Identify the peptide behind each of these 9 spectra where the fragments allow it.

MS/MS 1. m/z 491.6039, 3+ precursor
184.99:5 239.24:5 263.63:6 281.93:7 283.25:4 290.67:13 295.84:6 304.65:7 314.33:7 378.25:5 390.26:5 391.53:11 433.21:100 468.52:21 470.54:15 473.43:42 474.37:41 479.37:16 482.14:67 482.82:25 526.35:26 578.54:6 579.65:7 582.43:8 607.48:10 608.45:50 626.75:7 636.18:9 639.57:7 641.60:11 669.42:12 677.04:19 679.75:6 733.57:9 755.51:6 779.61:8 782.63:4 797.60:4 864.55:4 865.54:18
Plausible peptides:
- VR[+10.0083]QTIPELPDER[+10.0083] [0.75]
Annotated peaks: 314.33: y_2, 526.35: y_4, 639.57: y_5, 865.54: y_7, 433.21: y_7 2+, 608.45: b_5, 636.18: b_11-H2O 2+

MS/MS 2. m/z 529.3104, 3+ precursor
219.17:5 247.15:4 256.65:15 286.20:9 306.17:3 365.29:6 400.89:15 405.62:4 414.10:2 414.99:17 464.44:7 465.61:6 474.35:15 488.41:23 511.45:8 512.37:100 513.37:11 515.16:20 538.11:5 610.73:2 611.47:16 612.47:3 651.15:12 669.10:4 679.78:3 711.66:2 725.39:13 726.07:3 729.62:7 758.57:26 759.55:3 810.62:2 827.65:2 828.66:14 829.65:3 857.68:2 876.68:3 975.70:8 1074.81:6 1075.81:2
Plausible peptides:
- K[+8.0142]LDK[+8.0142]EVVFVPETR[+10.0083] [0.99]
Chemical formula: C53[13C]18H118N10[15N]8O21
Bond coverage: 7 of 12
Protein match: Phosphoglycerate kinase (pgk, A6QF82)
Position in protein: 84-96
Species: Staphylococcus aureus
Annotated peaks: 286.20: y_2, 512.37: y_4, 256.65: y_4 2+, 611.47: y_5, 758.57: y_6, 857.68: y_7, 669.10: y_11 2+, 725.39: y_12 2+, 729.62: b_6, 828.66: b_7, 414.99: b_7 2+, 975.70: b_8, 488.41: b_8 2+, 1074.81: b_9, 538.11: b_9 2+, 651.15: b_11 2+, 810.62: b_7-H2O, 513.37: y_4 13C, 759.55: y_6 13C, 829.65: b_7 13C, 1075.81: b_9 13C

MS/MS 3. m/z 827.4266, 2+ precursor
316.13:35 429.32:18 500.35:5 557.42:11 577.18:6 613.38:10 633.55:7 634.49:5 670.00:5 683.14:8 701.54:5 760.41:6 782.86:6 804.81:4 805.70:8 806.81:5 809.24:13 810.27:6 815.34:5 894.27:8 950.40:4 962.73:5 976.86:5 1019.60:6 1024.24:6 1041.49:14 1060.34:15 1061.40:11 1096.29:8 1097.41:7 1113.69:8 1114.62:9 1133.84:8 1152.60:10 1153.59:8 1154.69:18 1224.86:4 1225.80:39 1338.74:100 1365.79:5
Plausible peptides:
- LDDVDK[+8.0142]EAFLALPEA [0.99]
Chemical formula: C68[13C]6H116N14[15N]2O26
Bond coverage: 6 of 14
Protein match: Glycine cleavage system H-like protein (SAV0324, A0A0H3JT43)
Position in protein: 96-110
Species: Staphylococcus aureus
Annotated peaks: 429.32: y_4, 500.35: y_5, 613.38: y_6, 760.41: y_7, 894.27: b_8, 1041.49: b_9, 1154.69: b_10, 1225.80: b_11, 1338.74: b_12, 670.00: b_12 2+, 782.86: b_14 2+, 316.13: y_3 or a_3

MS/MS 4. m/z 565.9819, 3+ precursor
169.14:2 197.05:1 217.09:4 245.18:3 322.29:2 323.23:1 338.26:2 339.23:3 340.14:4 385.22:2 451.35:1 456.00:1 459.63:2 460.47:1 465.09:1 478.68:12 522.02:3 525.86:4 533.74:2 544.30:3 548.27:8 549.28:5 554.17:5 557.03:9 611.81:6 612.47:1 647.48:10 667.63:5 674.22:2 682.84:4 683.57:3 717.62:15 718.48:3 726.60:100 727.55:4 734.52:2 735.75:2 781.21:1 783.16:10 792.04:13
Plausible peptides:
- IMSAAAIQGSQFIGK[+8.0142]R[+10.0083] [0.90]
Chemical formula: C61[13C]12H124N16[15N]6O21S
Bond coverage: 5 of 15
Protein match: Uncharacterized protein (NWMN_0948, A0A0H3KFN5)
Position in protein: 105-120
Species: Staphylococcus aureus
Annotated peaks: 611.81: y_11 2+, 647.48: y_12 2+, 682.84: y_13 2+, 726.60: y_14 2+, 792.04: y_15 2+, 245.18: b_2, 717.62: y_14-H2O 2+, 478.68: y_14-H2O 3+, 783.16: y_15-H2O 2+, 217.09: a_2

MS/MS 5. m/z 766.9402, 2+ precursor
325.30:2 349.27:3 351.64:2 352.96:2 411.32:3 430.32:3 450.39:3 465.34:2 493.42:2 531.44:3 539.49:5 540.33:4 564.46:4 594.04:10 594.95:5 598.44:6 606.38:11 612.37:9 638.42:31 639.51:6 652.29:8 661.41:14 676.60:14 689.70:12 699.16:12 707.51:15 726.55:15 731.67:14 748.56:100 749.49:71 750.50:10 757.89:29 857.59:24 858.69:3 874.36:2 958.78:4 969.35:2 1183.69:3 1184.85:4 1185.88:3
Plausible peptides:
- R[+10.0083]VQVIK[+8.0142]DTPEHGK[+8.0142] [0.99]
Chemical formula: C47[13C]18H111N13[15N]8O20
Bond coverage: 6 of 12
Protein match: Probable malate:quinone oxidoreductase 2 (mqo2, P65424)
Position in protein: 397-409
Species: Staphylococcus aureus
Annotated peaks: 349.27: y_3, 676.60: y_6, 493.42: b_4, 606.38: b_5, 857.59: b_7, 958.78: b_8, 1184.85: b_10, 661.41: b_11 2+, 465.34: a_4, 757.89: p-H2O 2+, 858.69: b_7 13C, 1185.88: b_10 13C

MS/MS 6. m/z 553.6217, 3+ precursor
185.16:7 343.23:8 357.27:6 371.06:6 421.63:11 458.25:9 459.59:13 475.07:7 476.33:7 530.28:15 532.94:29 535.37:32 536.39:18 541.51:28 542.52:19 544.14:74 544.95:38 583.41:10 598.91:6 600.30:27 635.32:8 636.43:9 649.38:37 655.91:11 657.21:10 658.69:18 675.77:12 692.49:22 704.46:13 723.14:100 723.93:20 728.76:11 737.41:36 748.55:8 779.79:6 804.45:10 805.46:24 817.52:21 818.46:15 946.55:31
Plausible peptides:
- [+57.0215]-KYNHIELNNEVTK [0.75]
- K[+57.0215]YNHIELNNEVTK [0.15]
The peaks do not settle the modification site.
Protein match: Ribonucleoside-diphosphate reductase (nrdE, A0A0H3KF30)
Position in protein: 25-37
Species: Staphylococcus aureus
Annotated peaks for the leading candidate: 476.33: y_4, 704.46: y_6, 817.52: y_7, 946.55: y_8, 530.28: y_9 2+, 598.91: y_10 2+, 655.91: y_11 2+, 737.41: y_12 2+, 600.30: b_4, 421.63: b_6 2+, 535.37: b_8 2+, 657.21: b_10 2+, 458.25: y_4-H2O, 583.41: b_4-NH3 or b_9-H2O 2+

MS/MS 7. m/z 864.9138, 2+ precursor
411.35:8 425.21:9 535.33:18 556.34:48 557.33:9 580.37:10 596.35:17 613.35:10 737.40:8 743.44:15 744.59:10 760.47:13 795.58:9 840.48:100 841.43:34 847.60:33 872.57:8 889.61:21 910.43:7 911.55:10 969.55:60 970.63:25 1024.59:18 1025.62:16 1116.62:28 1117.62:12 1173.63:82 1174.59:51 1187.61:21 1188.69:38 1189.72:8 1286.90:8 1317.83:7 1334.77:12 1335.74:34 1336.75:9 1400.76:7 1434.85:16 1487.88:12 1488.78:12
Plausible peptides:
- YMVFYN[+0.9840]DGLTLYTK [0.85]
Chemical formula: C82H117N15O24S
Bond coverage: 6 of 13
Protein match: Pyridoxamine 5'-phosphate oxidase N-terminal domain-containing protein (NWMN_2282, A0A0H3KET0)
Position in protein: 34-47
Species: Staphylococcus aureus
Annotated peaks: 411.35: y_3, 795.58: y_7, 910.43: y_8, 1188.69: y_10, 1335.74: y_11, 1434.85: y_12, 1317.83: y_11-H2O, 1187.61: b_10-H2O, 1189.72: y_10 13C, 1336.75: y_11 13C

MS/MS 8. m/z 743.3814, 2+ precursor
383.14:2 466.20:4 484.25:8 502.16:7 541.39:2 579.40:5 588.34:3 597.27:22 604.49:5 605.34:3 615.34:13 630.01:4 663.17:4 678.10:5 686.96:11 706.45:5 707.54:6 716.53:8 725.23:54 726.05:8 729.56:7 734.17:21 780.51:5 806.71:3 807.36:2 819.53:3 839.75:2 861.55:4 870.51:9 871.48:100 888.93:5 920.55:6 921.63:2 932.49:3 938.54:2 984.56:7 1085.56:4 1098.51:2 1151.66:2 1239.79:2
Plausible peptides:
- ISAETIPGEGFAGAR[+10.0083] [0.90]
Chemical formula: C58[13C]6H102N14[15N]4O22
Bond coverage: 5 of 14
Protein match: Uncharacterized protein (NWMN_0354, A0A0H3KAT0)
Position in protein: 247-261
Species: Staphylococcus aureus
Annotated peaks: 588.34: y_6, 871.48: y_9, 984.56: y_10, 1085.56: y_11, 686.96: y_14 2+, 502.16: b_5, 615.34: b_6, 383.14: b_4-H2O, 484.25: b_5-H2O, 597.27: b_6-H2O, 870.51: a_9, 734.17: p-H2O 2+

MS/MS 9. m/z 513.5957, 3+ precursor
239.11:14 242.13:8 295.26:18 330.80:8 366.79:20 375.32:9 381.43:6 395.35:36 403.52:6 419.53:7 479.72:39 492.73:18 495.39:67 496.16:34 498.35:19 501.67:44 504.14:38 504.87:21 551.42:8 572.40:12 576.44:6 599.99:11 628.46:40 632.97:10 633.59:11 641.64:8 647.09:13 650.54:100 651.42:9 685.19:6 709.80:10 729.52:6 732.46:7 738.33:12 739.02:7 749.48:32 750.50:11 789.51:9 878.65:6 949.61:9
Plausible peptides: not identified

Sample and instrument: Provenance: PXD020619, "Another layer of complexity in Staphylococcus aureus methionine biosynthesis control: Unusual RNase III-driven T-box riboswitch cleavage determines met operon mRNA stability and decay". The sample analysed here came from Staphylococcus aureus subsp. aureus str. Newman. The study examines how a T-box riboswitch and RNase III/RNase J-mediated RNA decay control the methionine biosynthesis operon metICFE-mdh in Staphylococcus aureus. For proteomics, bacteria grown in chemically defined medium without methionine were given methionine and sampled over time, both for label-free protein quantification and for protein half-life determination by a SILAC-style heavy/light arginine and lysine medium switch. Enzyme: trypsin. Fragment tolerance: 0.5 m/z.